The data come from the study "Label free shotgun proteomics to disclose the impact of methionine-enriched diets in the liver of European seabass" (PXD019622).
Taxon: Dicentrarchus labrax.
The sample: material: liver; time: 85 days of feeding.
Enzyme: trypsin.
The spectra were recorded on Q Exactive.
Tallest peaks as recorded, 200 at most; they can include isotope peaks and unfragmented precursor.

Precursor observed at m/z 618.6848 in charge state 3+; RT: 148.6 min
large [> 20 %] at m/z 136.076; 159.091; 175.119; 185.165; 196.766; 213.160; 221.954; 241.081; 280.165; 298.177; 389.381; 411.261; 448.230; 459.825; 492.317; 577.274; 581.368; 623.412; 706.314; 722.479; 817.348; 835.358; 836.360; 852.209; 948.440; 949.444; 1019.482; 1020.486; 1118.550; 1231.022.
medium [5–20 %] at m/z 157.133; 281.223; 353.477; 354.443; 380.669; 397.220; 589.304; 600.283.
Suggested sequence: LVLPSLLVALEEESWR (confidence 0.99)
PTMs: none
Formula: C86H140N20O25
Precursor mass error: +1.5 ppm
Intensity explained: 72%
Bonds covered: 10 of 15
Species: Dicentrarchus labrax
Measured neutral mass: 1853.033 Da
Order taken from the database: L1-V2, L3-L6, S14-W15
Peaks accounted for: 159.091: imm W | 175.119: y1 | 185.165: a2 | 213.160: b2 | 280.165: internal-LPS-H2O | 298.177: internal-LPS | 411.261: internal-LPSL | 448.230: y3 | 492.317: b5-H2O | 577.274: y4 | 581.368: internal-PSLLVA | 623.412: b6 | 706.314: y5 | 817.348: y6-H2O | 835.358: y6 | 836.360: y6 iso1 | 948.440: y7 | 949.444: y7 iso1 | 1019.482: y8 | 1020.486: y8 iso1 | 1118.550: y9